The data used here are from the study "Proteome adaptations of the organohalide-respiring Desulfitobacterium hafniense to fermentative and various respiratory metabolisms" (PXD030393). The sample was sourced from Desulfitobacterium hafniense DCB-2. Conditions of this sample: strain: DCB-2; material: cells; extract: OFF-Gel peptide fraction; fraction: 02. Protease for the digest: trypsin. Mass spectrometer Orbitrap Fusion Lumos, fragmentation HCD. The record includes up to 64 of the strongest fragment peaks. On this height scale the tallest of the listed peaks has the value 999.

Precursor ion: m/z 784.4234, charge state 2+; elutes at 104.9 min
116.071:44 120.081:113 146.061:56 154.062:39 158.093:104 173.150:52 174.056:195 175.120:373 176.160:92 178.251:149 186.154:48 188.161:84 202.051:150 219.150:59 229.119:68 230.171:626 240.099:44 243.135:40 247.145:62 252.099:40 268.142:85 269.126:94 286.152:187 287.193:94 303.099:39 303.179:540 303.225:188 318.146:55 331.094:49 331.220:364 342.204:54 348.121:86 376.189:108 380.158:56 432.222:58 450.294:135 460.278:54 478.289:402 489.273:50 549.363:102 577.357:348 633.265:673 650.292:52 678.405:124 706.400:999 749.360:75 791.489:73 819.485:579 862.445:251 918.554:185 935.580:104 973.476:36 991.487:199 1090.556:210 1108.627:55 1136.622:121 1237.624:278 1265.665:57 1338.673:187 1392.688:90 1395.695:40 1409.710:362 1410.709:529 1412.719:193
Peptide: [TMT6plex]-TFVELVW[Dioxidation]EQR
Confidence: highly likely
Modified residues: a TMT 6/10/11-plex tag on the N-terminus and dioxidation on W7 | Calculated mass: 1566.8245 Da | Error: +4.9 ppm | Organism: Desulfitobacterium hafniense | Measured neutral mass: 1566.832 Da | Residues the ladder does not order: none
Explained peaks:
120.081 F immonium
158.093 y1-NH3
175.120 y1
219.150 int(FV-CO)
229.119 int(VE)
230.171 tag ion
243.135 int(EL)
247.145 int(FV)
286.152 y2-NH3
303.179 y2
303.225 a1
318.146 int(VW[Dioxidation])
331.220 b1
342.204 int(VEL)
348.121 int(W[Dioxidation]E)
376.189 int(FVE)
432.222 y3
450.294 a2
460.278 b2-H2O
478.289 b2
489.273 int(FVEL)
549.363 a3
577.357 b3
633.265 y4-NH3
650.292 y4
678.405 a4
706.400 b4
749.360 y5
791.489 a5
819.485 b5
862.445 y6
918.554 b6
973.476 y7-H2O
991.487 y7
1090.556 y8
1108.627 a7
1136.622 b7
1237.624 y9
1265.665 b8